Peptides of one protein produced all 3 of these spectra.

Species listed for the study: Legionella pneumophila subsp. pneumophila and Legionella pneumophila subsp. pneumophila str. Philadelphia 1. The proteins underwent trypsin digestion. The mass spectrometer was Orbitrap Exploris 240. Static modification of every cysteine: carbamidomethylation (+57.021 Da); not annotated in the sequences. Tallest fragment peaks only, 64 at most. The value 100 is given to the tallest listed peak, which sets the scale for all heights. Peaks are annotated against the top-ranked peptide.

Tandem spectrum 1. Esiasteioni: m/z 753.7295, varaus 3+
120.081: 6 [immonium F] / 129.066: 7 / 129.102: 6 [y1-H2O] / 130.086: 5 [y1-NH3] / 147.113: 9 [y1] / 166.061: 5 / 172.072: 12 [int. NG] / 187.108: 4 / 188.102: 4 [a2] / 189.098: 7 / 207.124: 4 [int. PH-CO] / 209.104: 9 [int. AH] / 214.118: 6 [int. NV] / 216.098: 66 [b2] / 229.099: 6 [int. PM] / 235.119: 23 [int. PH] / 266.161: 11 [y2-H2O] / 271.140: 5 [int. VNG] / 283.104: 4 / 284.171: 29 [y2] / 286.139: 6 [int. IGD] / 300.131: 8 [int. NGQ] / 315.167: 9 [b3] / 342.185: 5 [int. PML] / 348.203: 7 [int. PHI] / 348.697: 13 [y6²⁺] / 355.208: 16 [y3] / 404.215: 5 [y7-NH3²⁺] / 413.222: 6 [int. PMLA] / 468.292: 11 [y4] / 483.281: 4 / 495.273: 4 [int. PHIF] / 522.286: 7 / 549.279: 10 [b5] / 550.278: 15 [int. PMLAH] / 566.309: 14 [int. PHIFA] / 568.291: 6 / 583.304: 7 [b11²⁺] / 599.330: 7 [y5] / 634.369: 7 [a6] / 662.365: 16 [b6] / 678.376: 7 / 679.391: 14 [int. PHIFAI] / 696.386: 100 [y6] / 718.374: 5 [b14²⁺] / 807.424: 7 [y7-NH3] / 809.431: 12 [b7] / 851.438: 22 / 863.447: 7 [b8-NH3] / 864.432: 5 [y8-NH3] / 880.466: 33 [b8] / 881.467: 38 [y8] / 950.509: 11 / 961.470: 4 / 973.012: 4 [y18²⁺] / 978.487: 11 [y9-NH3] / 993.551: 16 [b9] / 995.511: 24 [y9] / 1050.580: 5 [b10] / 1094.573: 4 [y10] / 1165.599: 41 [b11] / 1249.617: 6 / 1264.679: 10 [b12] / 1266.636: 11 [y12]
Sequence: TNVPHIFAIGDVNGQPMLAHK 0.99

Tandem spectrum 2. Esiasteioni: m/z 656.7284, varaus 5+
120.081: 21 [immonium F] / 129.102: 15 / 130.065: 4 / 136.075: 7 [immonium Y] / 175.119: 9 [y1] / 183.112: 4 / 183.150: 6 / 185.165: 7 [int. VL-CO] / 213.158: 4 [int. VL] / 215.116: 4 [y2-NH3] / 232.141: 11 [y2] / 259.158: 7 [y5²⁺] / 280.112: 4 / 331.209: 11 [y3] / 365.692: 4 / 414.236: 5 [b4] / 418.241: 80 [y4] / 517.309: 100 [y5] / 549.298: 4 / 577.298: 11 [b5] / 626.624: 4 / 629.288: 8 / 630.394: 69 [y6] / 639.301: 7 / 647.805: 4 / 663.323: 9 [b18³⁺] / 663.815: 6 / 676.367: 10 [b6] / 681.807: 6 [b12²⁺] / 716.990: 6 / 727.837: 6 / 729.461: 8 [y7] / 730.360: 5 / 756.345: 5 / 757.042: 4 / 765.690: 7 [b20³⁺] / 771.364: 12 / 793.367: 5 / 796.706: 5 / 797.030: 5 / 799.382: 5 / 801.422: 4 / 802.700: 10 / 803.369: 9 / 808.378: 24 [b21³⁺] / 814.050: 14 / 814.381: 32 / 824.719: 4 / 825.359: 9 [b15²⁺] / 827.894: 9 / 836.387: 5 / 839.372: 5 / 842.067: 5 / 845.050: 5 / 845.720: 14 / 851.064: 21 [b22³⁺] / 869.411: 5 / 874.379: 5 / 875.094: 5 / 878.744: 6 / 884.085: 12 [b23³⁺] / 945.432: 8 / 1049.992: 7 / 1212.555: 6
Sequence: KDGIYVSM[Oxidation]EGEHATDKPLCFQQVLVSVGR 0.98

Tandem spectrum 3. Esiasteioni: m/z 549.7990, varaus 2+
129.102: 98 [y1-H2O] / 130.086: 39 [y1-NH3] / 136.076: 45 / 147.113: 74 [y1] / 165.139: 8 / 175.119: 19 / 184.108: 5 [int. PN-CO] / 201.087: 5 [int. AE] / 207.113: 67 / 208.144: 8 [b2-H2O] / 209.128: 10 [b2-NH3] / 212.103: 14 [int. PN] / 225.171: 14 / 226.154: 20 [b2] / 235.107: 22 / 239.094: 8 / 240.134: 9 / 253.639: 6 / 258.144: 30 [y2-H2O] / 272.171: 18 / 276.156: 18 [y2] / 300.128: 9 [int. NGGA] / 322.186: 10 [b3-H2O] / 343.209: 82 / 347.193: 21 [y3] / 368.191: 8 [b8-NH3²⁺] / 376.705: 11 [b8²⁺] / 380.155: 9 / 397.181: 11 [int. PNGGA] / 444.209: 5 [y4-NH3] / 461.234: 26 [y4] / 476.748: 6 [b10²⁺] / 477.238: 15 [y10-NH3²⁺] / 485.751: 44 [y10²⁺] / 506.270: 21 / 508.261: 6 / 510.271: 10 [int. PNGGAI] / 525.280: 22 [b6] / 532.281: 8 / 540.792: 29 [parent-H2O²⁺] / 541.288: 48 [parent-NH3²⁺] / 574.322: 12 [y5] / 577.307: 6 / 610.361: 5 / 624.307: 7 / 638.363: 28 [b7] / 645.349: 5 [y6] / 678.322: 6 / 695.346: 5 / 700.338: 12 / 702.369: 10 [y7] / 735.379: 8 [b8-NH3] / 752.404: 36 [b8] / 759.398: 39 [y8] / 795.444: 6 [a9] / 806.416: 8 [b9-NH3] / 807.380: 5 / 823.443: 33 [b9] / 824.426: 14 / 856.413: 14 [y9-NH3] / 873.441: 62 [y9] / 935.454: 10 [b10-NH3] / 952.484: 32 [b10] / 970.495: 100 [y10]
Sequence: KPNGGAINAEK 0.99

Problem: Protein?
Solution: Dihydrolipoyl dehydrogenase (lpdA, Q5ZVD8, Legionella pneumophila).

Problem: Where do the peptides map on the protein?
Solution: KDGIYVSMEGEHATDKPLCFQQVLVSVGR (250-278), KPNGGAINAEK (279-289), TNVPHIFAIGDVNGQPMLAHK (308-328).

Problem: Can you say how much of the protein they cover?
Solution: Sequence coverage is 13% (61 of 479 residues).